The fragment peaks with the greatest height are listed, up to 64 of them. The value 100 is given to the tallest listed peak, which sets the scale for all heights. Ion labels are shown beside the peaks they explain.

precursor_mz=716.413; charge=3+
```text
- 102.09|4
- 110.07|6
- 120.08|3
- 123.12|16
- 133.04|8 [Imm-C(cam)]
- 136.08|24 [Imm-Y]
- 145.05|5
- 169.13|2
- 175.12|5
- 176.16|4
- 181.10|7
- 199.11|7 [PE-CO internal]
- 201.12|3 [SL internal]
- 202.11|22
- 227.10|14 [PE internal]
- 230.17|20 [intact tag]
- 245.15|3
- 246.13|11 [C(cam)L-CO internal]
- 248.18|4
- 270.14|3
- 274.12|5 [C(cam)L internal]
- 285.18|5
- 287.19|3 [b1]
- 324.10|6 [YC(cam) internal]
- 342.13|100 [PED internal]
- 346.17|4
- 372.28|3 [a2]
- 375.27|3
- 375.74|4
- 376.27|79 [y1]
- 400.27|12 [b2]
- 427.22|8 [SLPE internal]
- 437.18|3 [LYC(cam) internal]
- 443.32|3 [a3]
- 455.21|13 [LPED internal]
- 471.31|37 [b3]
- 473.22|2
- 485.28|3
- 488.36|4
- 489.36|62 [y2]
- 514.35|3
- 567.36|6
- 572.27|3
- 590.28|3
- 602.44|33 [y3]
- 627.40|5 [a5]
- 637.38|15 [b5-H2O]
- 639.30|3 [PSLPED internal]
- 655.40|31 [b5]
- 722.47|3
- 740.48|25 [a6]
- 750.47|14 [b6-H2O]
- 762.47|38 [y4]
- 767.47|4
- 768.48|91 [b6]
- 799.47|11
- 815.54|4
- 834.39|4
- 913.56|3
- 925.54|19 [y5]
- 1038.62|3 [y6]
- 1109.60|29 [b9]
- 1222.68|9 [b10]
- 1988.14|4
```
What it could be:
#1 (tmt)-GLAPSLPEDLYC(cam)LIK(tmt), 99%
Mods: a TMT 6/10/11-plex tag on the N-terminus, carbamidomethylation on C12 and a TMT 6/10/11-plex tag on K15; Backbone bonds with an ion: 11 of 14; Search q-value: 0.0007; Source protein: Small ribosomal subunit protein uS15 (NEMVEDRAFT_v1g235818, A7SQP1); Location: 79-93; Stretches of unproven order: P4-S5, P7-D9

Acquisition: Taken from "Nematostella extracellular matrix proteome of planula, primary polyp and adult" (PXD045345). Organism(s): Nematostella vectensis. Sample conditions: material: decellularized mesoglea (extracellular matrix). Protease: trypsin. Which instrument? Q Exactive.